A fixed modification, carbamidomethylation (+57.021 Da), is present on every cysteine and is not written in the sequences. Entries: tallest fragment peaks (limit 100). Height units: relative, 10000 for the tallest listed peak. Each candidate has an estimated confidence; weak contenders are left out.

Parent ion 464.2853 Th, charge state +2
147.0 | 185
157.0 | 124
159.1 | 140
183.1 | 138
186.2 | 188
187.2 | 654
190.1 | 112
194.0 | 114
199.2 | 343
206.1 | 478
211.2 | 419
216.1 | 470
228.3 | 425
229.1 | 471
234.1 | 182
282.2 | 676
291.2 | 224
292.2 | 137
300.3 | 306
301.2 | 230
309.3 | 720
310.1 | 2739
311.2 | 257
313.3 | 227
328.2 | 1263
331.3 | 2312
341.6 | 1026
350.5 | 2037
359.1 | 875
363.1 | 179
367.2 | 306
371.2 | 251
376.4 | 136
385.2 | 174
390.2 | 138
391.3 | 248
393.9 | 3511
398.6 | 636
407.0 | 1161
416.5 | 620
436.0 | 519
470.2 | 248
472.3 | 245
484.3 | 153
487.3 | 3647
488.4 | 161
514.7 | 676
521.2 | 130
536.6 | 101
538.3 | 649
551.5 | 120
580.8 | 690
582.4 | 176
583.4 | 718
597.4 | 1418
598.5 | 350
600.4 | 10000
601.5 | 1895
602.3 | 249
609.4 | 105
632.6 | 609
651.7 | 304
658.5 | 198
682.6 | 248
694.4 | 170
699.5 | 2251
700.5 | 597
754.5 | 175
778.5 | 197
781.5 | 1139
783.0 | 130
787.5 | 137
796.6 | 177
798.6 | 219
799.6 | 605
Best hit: (fo)-ISVIRPSK
Confidence in the match: 90%
Precursor mass error: +1.2 ppm
Peak identities:
211.2	b2-H2O
216.1	y2-H2O
229.1	b2
300.3	a3
310.1	b3-H2O
328.2	b3
331.3	y3
350.5	y6++
393.9	y7++
470.2	y4-NH3
487.3	y4
488.4	y4 M+1
583.4	y5-NH3
597.4	b5
598.5	b5 M+1
600.4	y5
601.5	y5 M+1
699.5	y6
700.5	y6 M+1
781.5	b7

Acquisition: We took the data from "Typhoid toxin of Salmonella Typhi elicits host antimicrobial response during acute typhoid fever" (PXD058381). Species of origin: Homo sapiens. Proteins were subjected to digestion with trypsin. MS2 spectra: CID, acquired on LTQ Orbitrap Elite. Low-resolution MS/MS; allow 0.5 m/z on fragment masses.